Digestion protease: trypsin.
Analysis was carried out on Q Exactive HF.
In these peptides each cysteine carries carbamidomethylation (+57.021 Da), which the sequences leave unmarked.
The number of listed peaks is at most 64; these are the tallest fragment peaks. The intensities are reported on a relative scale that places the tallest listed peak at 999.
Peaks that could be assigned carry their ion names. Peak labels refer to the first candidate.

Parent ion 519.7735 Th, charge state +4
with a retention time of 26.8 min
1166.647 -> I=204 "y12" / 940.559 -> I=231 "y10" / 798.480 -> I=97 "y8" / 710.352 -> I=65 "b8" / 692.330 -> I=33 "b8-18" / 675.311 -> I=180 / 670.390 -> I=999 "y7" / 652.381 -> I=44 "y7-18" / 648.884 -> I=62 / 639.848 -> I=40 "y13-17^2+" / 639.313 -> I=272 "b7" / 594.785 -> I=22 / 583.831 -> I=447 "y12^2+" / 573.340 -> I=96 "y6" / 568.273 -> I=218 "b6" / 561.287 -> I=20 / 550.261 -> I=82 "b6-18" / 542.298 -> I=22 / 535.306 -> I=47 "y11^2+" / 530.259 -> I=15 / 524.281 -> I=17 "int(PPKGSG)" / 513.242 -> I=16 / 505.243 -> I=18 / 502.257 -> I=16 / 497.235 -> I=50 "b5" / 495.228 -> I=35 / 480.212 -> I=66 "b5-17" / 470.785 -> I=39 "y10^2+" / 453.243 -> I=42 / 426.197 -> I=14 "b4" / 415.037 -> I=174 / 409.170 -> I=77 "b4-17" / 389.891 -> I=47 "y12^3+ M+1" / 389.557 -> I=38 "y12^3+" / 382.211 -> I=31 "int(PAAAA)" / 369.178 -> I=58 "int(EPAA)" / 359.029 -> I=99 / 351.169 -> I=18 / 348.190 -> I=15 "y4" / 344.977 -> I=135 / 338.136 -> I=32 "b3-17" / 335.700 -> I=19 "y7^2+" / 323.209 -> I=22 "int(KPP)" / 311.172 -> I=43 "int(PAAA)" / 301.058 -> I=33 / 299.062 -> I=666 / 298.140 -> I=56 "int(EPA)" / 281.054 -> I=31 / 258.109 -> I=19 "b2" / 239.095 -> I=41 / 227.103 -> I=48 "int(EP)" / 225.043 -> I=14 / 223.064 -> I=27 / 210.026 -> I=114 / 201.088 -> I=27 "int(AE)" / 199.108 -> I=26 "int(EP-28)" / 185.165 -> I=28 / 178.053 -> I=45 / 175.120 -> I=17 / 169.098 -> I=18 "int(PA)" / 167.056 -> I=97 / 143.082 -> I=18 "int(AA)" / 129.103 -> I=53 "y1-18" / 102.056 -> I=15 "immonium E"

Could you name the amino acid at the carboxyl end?
Residue: lysine (K).

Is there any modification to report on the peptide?
No reportable modification.

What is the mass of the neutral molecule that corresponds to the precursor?
Evaluating 4 × (m/z − 1.00728) gives 2075.065 Da.

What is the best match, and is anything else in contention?
1) QEPAAAAAAEPEAAKPPKGSGK (almost certain, 99%)

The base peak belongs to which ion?
Peak at m/z 670.390, assigned y7: the last 7 residues (PPKGSGK), charge 1+.

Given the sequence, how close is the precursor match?
By calculation the m/z is 519.7735, which means an error of +0.1 ppm.

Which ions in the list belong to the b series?
b2, b4, b5, b6, b7 and b8.